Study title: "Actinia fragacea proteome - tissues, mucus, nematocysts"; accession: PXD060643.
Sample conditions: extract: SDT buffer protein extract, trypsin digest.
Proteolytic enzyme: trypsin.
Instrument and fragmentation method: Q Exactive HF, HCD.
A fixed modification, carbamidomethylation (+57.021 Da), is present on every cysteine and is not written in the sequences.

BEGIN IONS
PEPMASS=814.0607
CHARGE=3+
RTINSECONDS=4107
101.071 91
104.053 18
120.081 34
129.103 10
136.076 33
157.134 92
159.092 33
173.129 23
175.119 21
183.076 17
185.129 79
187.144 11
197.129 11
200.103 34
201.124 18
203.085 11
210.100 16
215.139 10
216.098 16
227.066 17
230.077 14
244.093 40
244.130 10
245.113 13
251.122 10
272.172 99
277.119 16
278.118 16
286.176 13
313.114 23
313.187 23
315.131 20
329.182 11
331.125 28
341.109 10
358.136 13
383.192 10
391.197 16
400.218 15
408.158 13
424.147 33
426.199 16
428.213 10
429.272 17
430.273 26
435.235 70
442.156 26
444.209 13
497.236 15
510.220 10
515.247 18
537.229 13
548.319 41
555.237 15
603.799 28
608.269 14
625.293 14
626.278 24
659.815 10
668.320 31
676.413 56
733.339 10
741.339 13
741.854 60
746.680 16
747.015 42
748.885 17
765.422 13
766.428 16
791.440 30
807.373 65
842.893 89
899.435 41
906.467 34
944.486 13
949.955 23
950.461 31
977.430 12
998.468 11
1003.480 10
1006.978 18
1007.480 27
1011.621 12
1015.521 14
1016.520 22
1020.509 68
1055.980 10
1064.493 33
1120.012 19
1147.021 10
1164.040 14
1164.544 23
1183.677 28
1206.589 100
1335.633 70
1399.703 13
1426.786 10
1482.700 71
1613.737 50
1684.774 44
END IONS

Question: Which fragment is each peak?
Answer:
y1: 175.12
y2: 272.17
y3: 435.24
y4: 548.32
y5: 676.41
y6: 791.44
y7: 906.47
y8: 1020.51
y9: 1206.59
y9++: 603.80
y10: 1335.63
y10++: 668.32
y11: 1482.70
y11++: 741.85
y12: 1613.74
y12++: 807.37
y13: 1684.77
y13++: 842.89
y14++: 899.44
y15++: 949.96
y16++: 1006.98
y17++: 1064.49
y19++: 1164.04
b2: 185.13
b3: 313.19
b4: 428.21
y11-NH3++: 733.34
y16-NH3++: 998.47
y17-NH3++: 1055.98
y18-NH3++: 1120.01
b6-H2O: 625.29
b6-NH3: 626.28
a2: 157.13
a4: 400.22
internal TL-CO: 187.14
internal TL-H2O: 197.13
internal AQ: 200.10
internal AM: 203.09
internal TL: 215.14
internal NT: 216.10
internal DN: 230.08
internal QD: 244.09
internal DK: 244.13
internal FE: 277.12
internal TLA: 286.18
internal DNT-H2O: 313.11
internal AQD: 315.13
internal NTL: 329.18
internal DNT: 331.13
internal QDN: 358.14
internal MFE: 408.16
internal DNTL: 444.21
Imm-Q: 101.07
Imm-M: 104.05
Imm-F: 120.08
Imm-Y: 136.08
Imm-W: 159.09
y15++ isotope: 950.46
y16++ isotope: 1007.48
y19++ isotope: 1164.54

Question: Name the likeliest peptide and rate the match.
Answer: IAQDNTLAMFEWNDDKLYPR 0.99

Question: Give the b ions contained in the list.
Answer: b2, b3 and b4.

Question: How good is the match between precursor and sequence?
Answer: We calculate m/z 814.0582, so the error is +3.0 ppm.

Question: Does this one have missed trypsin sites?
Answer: 1: after K16.